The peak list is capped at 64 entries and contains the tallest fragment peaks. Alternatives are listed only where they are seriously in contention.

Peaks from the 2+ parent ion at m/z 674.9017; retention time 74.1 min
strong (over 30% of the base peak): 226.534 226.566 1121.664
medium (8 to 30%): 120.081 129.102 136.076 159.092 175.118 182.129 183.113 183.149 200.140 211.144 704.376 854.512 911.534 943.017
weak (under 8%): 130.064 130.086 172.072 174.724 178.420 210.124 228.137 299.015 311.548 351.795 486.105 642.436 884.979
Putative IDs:
1. QVPLGPDQLLLR: probable, 90%
Theoretical neutral mass: 1347.7874 Da | Error: +1.0 ppm | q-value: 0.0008 | Source protein: Phospholipid-transporting ATPase (FOMPIDRAFT_80330, S8E5U1) | Observed mass: 1347.789 Da
Peak annotations: y1 175.12; y5 642.44; y7 854.51; y8 911.53; y10 1121.66; b2 228.14; b2-H2O 210.12; a2 200.14

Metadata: Biological source: Fomitopsis pinicola. Peptides were produced with trypsin as the protease. Acquired on Orbitrap Exploris 480.